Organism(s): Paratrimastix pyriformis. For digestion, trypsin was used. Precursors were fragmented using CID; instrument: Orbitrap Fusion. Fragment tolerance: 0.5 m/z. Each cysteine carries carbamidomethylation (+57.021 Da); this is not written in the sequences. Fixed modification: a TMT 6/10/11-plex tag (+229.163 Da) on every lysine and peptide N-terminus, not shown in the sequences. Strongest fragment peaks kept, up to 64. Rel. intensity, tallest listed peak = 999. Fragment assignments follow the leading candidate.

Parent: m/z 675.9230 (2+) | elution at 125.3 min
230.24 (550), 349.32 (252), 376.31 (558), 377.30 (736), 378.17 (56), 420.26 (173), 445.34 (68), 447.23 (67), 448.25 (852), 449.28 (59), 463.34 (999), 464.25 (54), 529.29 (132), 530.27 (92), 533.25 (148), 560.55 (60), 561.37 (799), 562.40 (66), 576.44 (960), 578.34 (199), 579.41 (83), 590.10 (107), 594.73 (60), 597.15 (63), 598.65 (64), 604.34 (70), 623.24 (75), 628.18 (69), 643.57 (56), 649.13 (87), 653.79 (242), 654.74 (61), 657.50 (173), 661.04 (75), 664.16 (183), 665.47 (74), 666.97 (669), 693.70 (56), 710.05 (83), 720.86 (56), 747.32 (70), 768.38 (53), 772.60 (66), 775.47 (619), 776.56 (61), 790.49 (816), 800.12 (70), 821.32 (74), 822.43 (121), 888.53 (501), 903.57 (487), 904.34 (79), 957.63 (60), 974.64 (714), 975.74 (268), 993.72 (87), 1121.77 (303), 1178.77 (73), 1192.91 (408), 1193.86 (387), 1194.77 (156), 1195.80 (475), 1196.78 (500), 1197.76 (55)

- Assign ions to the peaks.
  a1+ 349.32, y1+ 376.31, b1+ 377.30, b1+ isotope 378.17, a2+ 420.26, y2-H2O+ 445.34, b2+ 448.25, b2+ isotope 449.28, y2+ 463.34, y2+ isotope 464.25, a3+ 533.25, b3+ 561.37, b3+ isotope 562.40, y3+ 576.44, y4-H2O+ 657.50, parent-H2O++ 666.97, y5-H2O+ 772.60, b5+ 775.47, b5+ isotope 776.56, y5+ 790.49, b6+ 888.53, y6+ 903.57, y7+ 974.64, y7+ isotope 975.74

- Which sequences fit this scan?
  FALDVLSK
Est. probability: 99%